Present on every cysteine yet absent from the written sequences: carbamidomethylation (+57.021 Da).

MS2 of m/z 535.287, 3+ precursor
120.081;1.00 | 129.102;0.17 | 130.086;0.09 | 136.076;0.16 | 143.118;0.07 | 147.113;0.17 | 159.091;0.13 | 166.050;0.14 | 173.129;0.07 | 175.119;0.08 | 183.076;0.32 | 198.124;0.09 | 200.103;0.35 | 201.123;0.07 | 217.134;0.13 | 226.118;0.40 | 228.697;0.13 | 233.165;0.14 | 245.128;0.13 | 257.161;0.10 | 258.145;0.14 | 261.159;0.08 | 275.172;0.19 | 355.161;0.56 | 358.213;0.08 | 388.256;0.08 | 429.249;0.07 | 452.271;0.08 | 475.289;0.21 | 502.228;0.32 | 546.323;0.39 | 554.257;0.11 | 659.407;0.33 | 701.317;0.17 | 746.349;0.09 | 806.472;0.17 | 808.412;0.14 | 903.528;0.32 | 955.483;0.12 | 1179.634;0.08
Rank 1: AQPQEFPFLASIQK [firm, 99%]
Modified residues: none | Chemical formula: C75H114N18O21 | Intensity explained: 88% | Backbone bonds with an ion: 11 of 13 | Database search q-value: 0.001 | Order taken from the database: A1-Q2, P3-Q4
Marked peaks: [(120.08, "imm(F)"), (129.10, "y1-H2O"), (130.09, "y1-NH3"), (147.11, "y1"), (173.13, "SI-CO internal"), (183.08, "b2-NH3"), (198.12, "QP-CO internal"), (200.10, "b2"), (201.12, "SI internal"), (217.13, "FP-CO internal"), (226.12, "QP internal"), (233.17, "FL-CO internal"), (245.13, "FP internal"), (257.16, "y2-H2O"), (258.15, "y2-NH3"), (261.16, "FL internal"), (275.17, "y2"), (355.16, "PQE internal"), (358.21, "PFL internal"), (388.26, "y3"), (429.25, "PFLA internal"), (452.27, "y8++"), (475.29, "y4"), (502.23, "PQEF internal"), (546.32, "y5"), (554.26, "b5"), (659.41, "y6"), (701.32, "b6"), (746.35, "PQEFPF internal"), (806.47, "y7"), (903.53, "y8"), (1179.63, "y10")]

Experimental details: Protein digestion was performed with trypsin. Precursors were fragmented using HCD; instrument: Q Exactive HF.